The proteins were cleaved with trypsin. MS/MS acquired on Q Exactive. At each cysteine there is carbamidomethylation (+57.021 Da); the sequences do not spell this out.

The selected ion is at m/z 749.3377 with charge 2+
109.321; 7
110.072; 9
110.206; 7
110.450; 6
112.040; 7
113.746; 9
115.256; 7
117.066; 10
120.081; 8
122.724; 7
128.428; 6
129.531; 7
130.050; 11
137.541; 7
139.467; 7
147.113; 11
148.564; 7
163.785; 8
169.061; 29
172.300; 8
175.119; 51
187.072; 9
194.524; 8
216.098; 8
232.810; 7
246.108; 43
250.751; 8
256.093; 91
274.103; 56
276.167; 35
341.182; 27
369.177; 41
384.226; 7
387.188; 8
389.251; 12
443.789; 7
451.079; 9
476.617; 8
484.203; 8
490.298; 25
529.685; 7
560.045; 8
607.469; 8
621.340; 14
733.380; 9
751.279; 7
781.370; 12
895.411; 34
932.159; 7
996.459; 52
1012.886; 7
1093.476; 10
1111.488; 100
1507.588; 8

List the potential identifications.
(ac)-SGSIDTNCMTLTR
Estimated confidence: 0.99

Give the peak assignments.
175.119: y1
276.167: y2
389.251: y3
490.298: y4
621.340: y5
781.370: y6
895.411: y7
996.459: y8
1111.488: y9
130.050: b1
187.072: b2
274.103: b3
387.188: b4
1093.476: y9-H2O
169.061: b2-H2O
256.093: b3-H2O
369.177: b4-H2O
484.203: b5-H2O
246.108: a3
216.098: TN internal

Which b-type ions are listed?
b1, b2, b3 and b4.

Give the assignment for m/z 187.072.
You are looking at b2 at m/z 187.072, which corresponds to the first 2 residues (SG), charge 1+.

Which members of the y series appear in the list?
y1, y2, y3, y4, y5, y6, y7, y8 and y9.

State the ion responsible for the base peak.
Identity of m/z 1111.488: y9 - the last 9 residues (DTNCMTLTR), charge 1+.